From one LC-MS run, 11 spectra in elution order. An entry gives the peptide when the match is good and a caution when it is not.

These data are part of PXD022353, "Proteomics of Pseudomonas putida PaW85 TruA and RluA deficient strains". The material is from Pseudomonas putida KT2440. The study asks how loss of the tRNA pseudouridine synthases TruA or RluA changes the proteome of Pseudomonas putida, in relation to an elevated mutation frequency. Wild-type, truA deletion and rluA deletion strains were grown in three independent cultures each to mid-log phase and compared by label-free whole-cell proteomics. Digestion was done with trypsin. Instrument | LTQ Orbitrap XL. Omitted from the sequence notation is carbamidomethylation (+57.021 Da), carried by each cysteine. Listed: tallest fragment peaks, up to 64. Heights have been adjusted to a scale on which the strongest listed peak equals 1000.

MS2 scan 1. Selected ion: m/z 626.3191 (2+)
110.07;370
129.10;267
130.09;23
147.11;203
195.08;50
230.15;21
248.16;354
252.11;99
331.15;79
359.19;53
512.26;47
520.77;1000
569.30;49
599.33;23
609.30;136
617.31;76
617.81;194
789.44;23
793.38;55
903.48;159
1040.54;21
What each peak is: 520.77 (y9^2) | 110.07 (Imm-H) | 248.16 (y2) | 129.10 (y1-18) | 147.11 (y1) | 617.81 (prec-17^2) | 903.48 (y8) | 252.11 (int. HN) | 331.15 (b3-18) | 617.31 (prec-18^2) | 359.19 (y3-18) | 195.08 (b2-17) | 569.30 (y10^2) | 512.26 (y9-17^2) | 789.44 (y7) | 130.09 (y1-17) | 1040.54 (y9) | 230.15 (y2-18)
Peptide: NPHNGEIIETK, probability 70%; or NPHNGELIETK, probability 25%

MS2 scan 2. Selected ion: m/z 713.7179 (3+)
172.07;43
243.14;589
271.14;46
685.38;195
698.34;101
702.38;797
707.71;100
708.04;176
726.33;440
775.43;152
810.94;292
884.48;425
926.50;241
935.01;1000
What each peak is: 935.01 (y16^2) | 243.14 (a4) | 884.48 (y15^2) | 810.94 (y14^2) | 926.50 (y16-17^2) | 708.04 (prec-17^3) | 775.43 (y13^2) | 707.71 (prec-18^3) | 271.14 (b4) | 172.07 (b3)
Peptide: GGGVTFAARPQDHSQKLNKK, probability 90%
Molecular formula: C92H151N31O28

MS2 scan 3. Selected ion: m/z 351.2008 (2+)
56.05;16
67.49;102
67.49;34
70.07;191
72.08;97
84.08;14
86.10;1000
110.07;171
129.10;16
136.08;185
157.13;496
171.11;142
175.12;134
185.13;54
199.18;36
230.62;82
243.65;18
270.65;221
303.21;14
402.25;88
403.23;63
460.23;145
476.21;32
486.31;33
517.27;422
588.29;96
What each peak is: no ion series assigned
Peptide: unknown

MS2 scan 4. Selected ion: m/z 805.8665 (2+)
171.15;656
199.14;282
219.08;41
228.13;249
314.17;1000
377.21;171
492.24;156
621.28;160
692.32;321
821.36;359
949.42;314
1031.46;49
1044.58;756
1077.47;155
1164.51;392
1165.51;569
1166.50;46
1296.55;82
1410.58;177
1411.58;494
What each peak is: no ion series assigned
Peptide: none found
Part of the spectrum fits: VVDMSQQEAEDTTR/2 at m/z 804.86, with 199.14 (b2) | 314.17 (b3) | 377.21 (y3) | 492.24 (y4) | 621.28 (y5) | 692.32 (y6) | 821.36 (y7) | 949.42 (y8) | 1164.51 (y10) | 1410.58 (y12)

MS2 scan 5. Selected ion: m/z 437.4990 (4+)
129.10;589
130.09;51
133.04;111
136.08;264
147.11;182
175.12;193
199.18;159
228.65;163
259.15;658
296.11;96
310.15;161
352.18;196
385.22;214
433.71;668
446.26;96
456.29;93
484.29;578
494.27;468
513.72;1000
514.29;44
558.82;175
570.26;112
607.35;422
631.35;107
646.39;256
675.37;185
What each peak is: 129.10 (y1-18) | 484.29 (b4) | 385.22 (b3) | 675.37 (y7) | 147.11 (y1) | 558.82 (y11^2) | 631.35 (b5) | 456.29 (a4) | 130.09 (y1-17) | 514.29 (y10-18^2)
Peptide: VREVFAELKADGTLAK, probability 85%; or something unlisted, probability 15%
Molecular formula: C78H131N21O24

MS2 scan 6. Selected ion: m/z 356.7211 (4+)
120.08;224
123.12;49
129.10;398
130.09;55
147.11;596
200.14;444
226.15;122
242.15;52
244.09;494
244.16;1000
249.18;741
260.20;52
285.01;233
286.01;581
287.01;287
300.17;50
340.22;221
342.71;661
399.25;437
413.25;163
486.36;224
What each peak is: 244.16 (y2) | 147.11 (y1) | 129.10 (y1-18) | 340.22 (y3-17) | 413.25 (b4) | 226.15 (y2-18) | 130.09 (y1-17) | 300.17 (b6^2)
Peptide: RGAKGELLELLPK, probability 45%; or RGAKGELLEILPK, probability 45%; or something unlisted, probability 10%

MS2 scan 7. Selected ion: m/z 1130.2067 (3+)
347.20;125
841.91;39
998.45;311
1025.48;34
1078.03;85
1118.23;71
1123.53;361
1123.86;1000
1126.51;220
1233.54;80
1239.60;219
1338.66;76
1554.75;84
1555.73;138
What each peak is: no ion series assigned
Peptide: unidentified

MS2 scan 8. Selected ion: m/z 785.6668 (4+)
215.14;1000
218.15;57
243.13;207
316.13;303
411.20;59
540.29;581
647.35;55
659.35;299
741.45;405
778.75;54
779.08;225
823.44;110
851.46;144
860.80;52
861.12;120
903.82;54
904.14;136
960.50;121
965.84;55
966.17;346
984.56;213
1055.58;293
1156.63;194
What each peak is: no ion series assigned
Peptide: no reliable match

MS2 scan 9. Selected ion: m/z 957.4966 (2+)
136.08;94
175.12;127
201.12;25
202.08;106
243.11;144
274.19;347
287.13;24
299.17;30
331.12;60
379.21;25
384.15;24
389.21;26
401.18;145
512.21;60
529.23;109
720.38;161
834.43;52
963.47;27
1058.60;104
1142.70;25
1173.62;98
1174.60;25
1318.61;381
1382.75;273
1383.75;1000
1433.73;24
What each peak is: no ion series assigned
Peptide: no reliable match
Part of the spectrum fits: SNEYANLIGGKLYEPEEENPMLGFR/3 at m/z 957.46, with 175.12 (y1) | 202.08 (b2) | 331.12 (b3) | 379.21 (y3) | 720.38 (y6) | 834.43 (y7) | 963.47 (y8) | 1318.61 (y11)

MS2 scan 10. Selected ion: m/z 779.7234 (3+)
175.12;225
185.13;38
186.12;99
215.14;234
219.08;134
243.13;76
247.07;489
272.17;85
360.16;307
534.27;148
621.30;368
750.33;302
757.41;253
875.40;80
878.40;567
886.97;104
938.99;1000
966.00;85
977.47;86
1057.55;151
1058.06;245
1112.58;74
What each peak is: 878.40 (y7) | 621.30 (y5) | 750.33 (y6) | 215.14 (a2) | 175.12 (y1) | 534.27 (y4) | 977.47 (y8) | 243.13 (b2) | 1112.58 (b10)
Peptide: EIVGEKELVDFTVQESPFDR, probability 90%
Molecular formula: C104H161N25O36

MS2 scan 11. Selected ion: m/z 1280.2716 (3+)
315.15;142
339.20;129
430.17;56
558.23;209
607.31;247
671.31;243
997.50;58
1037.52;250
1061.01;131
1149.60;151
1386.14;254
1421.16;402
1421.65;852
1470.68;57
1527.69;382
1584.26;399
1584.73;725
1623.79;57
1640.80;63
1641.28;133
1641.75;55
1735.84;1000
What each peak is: 1421.16 (y25^2) | 1584.26 (y28^2) | 1527.69 (y27^2) | 607.31 (y5) | 671.31 (b5) | 558.23 (b4) | 1149.60 (y10) | 315.15 (int. QW) | 1061.01 (y19^2) | 1640.80 (y29^2) | 997.50 (b8) | 1623.79 (y15) | 1470.68 (y26^2) | 430.17 (b3)
Peptide: DQWQILNVANFECVPERDGTNSDGCVILNFAQK picked at isotope +1, probability 45%; or DQWQILNVANFVCEPERDGTNSDGCVIINFAQK picked at isotope +1, probability 45%